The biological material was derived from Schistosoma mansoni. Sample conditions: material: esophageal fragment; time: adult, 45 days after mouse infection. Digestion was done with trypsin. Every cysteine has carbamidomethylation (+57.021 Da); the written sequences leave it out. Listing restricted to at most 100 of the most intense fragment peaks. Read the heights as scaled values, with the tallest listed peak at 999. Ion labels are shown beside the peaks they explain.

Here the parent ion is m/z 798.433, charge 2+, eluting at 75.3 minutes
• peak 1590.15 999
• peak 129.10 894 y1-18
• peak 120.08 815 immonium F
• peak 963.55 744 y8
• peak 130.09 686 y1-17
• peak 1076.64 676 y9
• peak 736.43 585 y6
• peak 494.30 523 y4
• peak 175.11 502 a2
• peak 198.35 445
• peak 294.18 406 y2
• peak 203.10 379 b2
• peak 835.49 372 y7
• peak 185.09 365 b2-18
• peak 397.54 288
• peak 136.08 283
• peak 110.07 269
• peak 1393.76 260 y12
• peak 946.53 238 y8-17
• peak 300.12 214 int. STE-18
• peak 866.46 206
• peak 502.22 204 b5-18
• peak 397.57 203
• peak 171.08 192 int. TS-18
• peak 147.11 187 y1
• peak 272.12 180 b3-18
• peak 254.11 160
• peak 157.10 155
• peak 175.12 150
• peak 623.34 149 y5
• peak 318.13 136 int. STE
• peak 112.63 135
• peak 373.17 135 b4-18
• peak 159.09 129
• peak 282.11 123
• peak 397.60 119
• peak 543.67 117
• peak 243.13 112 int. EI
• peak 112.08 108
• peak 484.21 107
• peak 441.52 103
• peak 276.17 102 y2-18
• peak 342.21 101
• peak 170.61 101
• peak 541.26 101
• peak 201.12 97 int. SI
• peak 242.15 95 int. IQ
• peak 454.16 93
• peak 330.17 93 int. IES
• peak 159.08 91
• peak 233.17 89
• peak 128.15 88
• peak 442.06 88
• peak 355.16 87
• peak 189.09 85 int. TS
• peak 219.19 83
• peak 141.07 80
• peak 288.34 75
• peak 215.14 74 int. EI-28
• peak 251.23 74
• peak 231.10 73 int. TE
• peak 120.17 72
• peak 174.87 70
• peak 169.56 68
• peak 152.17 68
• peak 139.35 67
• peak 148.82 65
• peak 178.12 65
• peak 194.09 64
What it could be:
  TTSTEIQVIESIFK - firm
Mods: none
Elemental formula: C71H118N16O25
Theoretical neutral mass: 1594.8454 Da
Bond coverage: 9 of 13
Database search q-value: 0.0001
Organism: Schistosoma mansoni
Measured neutral mass: 1594.851 Da
Order taken from the database: S3-E5, S11-I12